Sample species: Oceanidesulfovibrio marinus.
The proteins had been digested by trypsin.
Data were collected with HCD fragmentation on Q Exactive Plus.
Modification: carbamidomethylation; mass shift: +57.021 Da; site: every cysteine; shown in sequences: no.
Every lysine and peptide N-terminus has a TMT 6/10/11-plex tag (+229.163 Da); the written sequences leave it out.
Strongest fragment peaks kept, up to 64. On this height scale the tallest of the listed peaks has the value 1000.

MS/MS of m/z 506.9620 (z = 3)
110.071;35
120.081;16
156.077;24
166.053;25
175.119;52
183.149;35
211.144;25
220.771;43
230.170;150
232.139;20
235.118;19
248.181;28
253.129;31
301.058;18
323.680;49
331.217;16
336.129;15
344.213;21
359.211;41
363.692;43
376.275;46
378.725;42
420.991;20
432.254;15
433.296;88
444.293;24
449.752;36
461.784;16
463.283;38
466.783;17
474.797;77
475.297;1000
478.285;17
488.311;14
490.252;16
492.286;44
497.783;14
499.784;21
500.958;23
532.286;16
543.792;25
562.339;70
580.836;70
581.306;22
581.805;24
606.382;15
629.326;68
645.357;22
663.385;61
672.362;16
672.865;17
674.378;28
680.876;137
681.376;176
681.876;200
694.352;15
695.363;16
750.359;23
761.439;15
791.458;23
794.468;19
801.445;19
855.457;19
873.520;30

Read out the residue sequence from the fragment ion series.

The precursor has m/z 506.9620 and charge 3+, which gives a neutral mass of 1517.864 Da.

Starting from water plus a proton (19.018), the y series reads from the C-terminus:
y1 376.275: +357.257 = K(+229.16)
y2 433.296: +57.021 = G
y3 562.339: +129.043 = E
y4 663.385: +101.046 = T
y6 873.520: +210.135 = perhaps L/I + P (order unknown)
Beyond the last y ion, up to the whole peptide (MH+): 645.35 = an unresolved gap

Here is the b series, read from the N-terminus and starting from a proton (1.007):
b1 359.211: +358.204 = E with the terminal +229.16
b2 490.252: +131.041 = M

From b 490.252, y 873.520 and the neutral mass: 156.11 = R

Partial sequence: EMR{210.135}TEGK.

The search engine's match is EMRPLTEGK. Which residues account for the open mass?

PL weighs 210.137, for the gap of 210.135.
The whole peptide comes to 1517.864 Da, against 1517.864 measured.

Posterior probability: 0.99
Matched peaks: 230.170 [cleaved tag], 433.296 [y2+], 562.339 [y3+], 580.836 [y8++], 629.326 [b3-NH3+], 663.385 [y4+], 323.680 [b3++], 376.275 [y1+], 363.692 [b4-NH3++], 359.211 [b1+], 873.520 [y6+], 543.792 [b7++], 500.958 [precursor-H2O+++], 331.217 [a1+], 490.252 [b2+]